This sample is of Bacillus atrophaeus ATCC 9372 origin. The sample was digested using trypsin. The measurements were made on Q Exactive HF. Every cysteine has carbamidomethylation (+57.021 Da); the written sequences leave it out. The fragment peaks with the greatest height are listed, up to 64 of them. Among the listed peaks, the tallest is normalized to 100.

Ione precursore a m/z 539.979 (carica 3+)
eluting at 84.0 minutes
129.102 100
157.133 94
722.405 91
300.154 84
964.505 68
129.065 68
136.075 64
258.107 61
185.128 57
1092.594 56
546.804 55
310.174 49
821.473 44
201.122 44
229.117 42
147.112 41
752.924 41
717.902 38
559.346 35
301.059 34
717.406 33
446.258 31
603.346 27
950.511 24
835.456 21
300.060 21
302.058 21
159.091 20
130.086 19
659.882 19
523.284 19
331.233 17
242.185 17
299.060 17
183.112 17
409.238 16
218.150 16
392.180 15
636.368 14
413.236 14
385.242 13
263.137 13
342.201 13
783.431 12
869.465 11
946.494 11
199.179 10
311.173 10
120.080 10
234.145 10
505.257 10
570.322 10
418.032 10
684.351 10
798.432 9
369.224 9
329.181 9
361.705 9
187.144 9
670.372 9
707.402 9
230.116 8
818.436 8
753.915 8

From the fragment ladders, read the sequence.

Charge 3+ and m/z 539.979 put the neutral mass of the precursor at 1616.915 Da.

y series from the C-terminal end, starting value H2O + H+ (19.018):
y1 147.112: +128.094 = K
y2 310.174: +163.062 = Y
y3 409.238: +99.064 = V
y4 523.284: +114.046 = N
y5 636.368: +113.084 = L/I
y6 707.402: +71.034 = A
y7 835.456: +128.054 = Q
y8 964.505: +129.049 = E
y9 1092.594: +128.089 = K
MH+ minus the last y ion: 525.33 = a stretch of undetermined residues

b series, read from the N-terminus, beginning at a proton (1.007):
b2 185.128: +184.121 = a gap that may be A + L/I (this step gives no order)
b3 300.154: +115.026 = D
b4 413.236: +113.082 = L/I

From b 413.236, y 1092.594 and the neutral mass: 113.10 = L/I

Putting the steps together: [184.121]DLLKEQALNVYK. This is not a full sequence. Mass does not tell L from I, so L stands for either.

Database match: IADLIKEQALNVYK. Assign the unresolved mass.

184.121 = IA (calculated 184.121)
The peptide's calculated mass is 1616.914 Da.

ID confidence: 99%
Peak annotations: y1+ = 147.112 | y2+ = 310.174 | y3+ = 409.238 | y4+ = 523.284 | y5+ = 636.368 | y6+ = 707.402 | y7+ = 835.456 | y8+ = 964.505 | y9+ = 1092.594 | y9++ = 546.804 | y10++ = 603.346 | y11++ = 659.882 | y12++ = 717.406 | y13++ = 752.924 | b2+ = 185.128 | b3+ = 300.154 | b4+ = 413.236 | y1-H2O+ = 129.102 | y1-NH3+ = 130.086 | y7-NH3+ = 818.436 | y8-H2O+ = 946.494 | a2+ = 157.133 | a4+ = 385.242 | int DL-CO = 201.122 | int DL = 229.117 | int IK = 242.185 | int VY = 263.137 | int DLI = 342.201 | imm Y = 136.075 | y12++ isotope = 717.902
Looks chimeric with: GAEVYLDLAK, 2+, precursor 539.79. Ions: b2+ = 129.065 | y2+ = 218.150 | b3+ = 258.107 | y3+ = 331.233 | y4+ = 446.258 | y6+ = 722.405 | y7+ = 821.473 | y8+ = 950.511